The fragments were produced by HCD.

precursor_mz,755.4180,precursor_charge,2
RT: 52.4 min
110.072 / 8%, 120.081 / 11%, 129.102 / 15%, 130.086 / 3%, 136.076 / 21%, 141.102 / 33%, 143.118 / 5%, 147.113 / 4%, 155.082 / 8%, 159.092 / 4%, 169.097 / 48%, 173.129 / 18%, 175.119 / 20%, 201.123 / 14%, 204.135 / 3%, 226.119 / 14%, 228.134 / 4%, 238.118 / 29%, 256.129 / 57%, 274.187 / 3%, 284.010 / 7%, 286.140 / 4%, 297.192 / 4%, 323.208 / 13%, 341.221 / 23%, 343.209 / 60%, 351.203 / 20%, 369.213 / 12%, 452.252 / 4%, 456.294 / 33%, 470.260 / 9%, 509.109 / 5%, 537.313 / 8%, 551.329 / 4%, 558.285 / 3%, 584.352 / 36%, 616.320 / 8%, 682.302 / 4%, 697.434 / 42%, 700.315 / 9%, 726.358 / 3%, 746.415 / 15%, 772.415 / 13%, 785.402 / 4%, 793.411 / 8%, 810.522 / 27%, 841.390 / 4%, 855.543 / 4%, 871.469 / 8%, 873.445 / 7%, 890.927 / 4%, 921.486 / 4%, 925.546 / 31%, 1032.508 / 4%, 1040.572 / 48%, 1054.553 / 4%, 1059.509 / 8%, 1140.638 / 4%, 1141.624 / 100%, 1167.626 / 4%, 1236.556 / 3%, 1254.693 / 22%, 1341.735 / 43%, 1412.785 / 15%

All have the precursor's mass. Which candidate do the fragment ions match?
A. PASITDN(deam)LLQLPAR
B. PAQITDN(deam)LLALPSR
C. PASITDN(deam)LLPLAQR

Selected: A, PASITDN(deam)LLQLPAR. Matches (b and y ions) = 19 for A, 4 for B and 15 for C.

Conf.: 0.99
Labelled peaks: 141.102 = a2; 169.097 = b2; 173.129 = internal-SI-CO; 175.119 = y1; 201.123 = internal-SI; 228.134 = a3; 238.118 = b3-H2O; 256.129 = b3; 341.221 = a4; 343.209 = y3; 351.203 = b4-H2O; 369.213 = b4; 452.252 = b5-H2O; 456.294 = y4; 470.260 = b5; 584.352 = y5; 682.302 = b7-H2O; 697.434 = y6; 700.315 = b7; 746.415 = precursor-H2O++; 810.522 = y7; 925.546 = y8; 1040.572 = y9; 1054.553 = b10; 1141.624 = y10; 1167.626 = b11; 1254.693 = y11; 1341.735 = y12; 1412.785 = y13